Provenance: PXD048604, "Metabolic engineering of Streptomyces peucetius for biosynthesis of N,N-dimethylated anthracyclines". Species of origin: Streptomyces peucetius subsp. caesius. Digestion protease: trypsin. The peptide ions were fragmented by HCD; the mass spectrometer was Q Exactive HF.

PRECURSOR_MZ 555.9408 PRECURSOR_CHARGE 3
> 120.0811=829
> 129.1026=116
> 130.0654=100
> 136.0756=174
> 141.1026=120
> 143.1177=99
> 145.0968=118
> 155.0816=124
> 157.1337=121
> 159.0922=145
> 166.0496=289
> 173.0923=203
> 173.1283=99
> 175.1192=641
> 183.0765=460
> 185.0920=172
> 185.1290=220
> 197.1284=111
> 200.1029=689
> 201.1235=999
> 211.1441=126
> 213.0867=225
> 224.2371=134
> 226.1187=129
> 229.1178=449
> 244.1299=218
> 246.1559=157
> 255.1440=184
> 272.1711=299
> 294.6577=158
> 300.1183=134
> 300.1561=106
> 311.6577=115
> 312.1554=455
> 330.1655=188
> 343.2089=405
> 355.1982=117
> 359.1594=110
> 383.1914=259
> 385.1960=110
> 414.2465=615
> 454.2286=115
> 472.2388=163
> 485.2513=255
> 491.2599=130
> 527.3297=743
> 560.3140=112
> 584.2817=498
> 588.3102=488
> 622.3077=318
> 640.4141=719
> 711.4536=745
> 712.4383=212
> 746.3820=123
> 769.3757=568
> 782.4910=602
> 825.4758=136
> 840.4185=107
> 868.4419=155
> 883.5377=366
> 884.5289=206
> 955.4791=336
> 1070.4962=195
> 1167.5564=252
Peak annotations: 175.1192 y1 +R, 485.2513 y3 +FY, 622.3077 y4 +H, 311.6577 y4++, 769.3757 y5 +F, 385.1960 y5++, 868.4419 y6 +V, 955.4791 y7 +S, 1070.4962 y8 +D, 1167.5564 y9 +P, 584.2817 y9++, 200.1029 b2 +AQ, 183.0765 b2-NH3, 300.1183 internal PDS, 300.1561 internal LAD, 120.0811 imm. F, 136.0756 imm. Y
Candidate sequences:
1) AQLADPDSVFHFYR (prob. 0.99)
Calculated monoisotopic mass: 1664.7947 Da
Bond coverage: 9 of 13
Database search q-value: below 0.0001
Measured neutral mass: 1664.801 Da
Order not fixed by the main ion series: A1-Q2, L3-D5, F12-Y13
Likely interfering peptide: DLTAALLAAPR [z=2] - 229.1178 b2, 272.1711 y2, 330.1655 b3, 343.2089 y3, 414.2465 y4, 472.2388 b5, 527.3297 y5, 640.4141 y6, 711.4536 y7, 782.4910 y8, 883.5377 y9